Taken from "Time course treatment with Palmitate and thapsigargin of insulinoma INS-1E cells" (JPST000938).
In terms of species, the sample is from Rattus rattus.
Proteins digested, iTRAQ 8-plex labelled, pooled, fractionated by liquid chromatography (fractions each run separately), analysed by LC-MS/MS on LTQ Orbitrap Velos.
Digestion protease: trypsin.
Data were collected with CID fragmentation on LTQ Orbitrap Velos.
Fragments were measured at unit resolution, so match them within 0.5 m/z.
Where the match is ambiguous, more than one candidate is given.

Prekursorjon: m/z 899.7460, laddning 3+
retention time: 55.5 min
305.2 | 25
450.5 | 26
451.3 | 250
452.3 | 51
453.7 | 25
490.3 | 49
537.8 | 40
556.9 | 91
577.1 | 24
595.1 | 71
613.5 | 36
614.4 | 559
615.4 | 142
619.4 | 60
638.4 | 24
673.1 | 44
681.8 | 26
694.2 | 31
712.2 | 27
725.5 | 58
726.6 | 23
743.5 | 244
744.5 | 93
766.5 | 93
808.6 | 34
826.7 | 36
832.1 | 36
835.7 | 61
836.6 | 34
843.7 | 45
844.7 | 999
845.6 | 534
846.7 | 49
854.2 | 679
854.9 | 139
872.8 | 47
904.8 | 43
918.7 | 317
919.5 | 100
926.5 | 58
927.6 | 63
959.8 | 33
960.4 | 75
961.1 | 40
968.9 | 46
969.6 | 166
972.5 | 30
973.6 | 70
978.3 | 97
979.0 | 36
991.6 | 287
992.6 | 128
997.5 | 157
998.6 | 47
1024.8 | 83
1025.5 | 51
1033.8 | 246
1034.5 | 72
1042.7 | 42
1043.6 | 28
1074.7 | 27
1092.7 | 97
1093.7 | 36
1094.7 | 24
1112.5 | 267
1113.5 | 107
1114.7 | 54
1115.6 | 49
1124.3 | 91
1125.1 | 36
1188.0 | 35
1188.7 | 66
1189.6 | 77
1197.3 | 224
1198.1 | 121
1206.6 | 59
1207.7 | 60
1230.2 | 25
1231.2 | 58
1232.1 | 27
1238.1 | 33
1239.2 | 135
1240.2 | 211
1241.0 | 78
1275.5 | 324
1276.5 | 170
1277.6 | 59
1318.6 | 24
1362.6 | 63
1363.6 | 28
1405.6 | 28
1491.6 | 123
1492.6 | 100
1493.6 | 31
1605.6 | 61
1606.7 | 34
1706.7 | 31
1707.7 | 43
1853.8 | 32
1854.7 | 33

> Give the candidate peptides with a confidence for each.
(+304.21)-GQEM(+15.99)C(+57.02)ADYSENTFTEYK(+304.21)
Certainty: confident

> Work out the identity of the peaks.
y1 = 451.3, y1 M+1 = 452.3, b2 = 490.3, b7++ = 556.9, y2 = 614.4, y2 M+1 = 615.4, b3 = 619.4, b8++ = 638.4, b9++ = 681.8, y3-H2O = 725.5, y3-H2O M+1 = 726.6, y3 = 743.5, y3 M+1 = 744.5, b4 = 766.5, y4 = 844.7, y4 M+1 = 845.6, b12++ = 854.2, b13-H2O++ = 918.7, b5 = 926.5, b13++ = 927.6, y5-H2O = 973.6, b14++ = 978.3, y5 = 991.6, y5 M+1 = 992.6, b6 = 997.5, b6 M+1 = 998.6, b15-H2O++ = 1033.8, y6-H2O = 1074.7, y6 = 1092.7, y6 M+1 = 1093.7, b7 = 1112.5, b7 M+1 = 1113.5, b16++ = 1124.3, y7-H2O = 1188.7, y7-NH3 = 1189.6, y7 = 1206.6, b8 = 1275.5, b8 M+1 = 1276.5, b9 = 1362.6, b9 M+1 = 1363.6, b10 = 1491.6, b10 M+1 = 1492.6, b12 = 1706.7, b13 = 1853.8, b13 M+1 = 1854.7

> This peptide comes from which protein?
Vitamin D-binding protein (Gc, P04276, Rattus norvegicus), residues 403 to 419.

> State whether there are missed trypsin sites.
No missed sites.

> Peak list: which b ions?
b2, b3, b4, b5, b6, b7, b8, b9, b10, b12, b13, b14 and b16.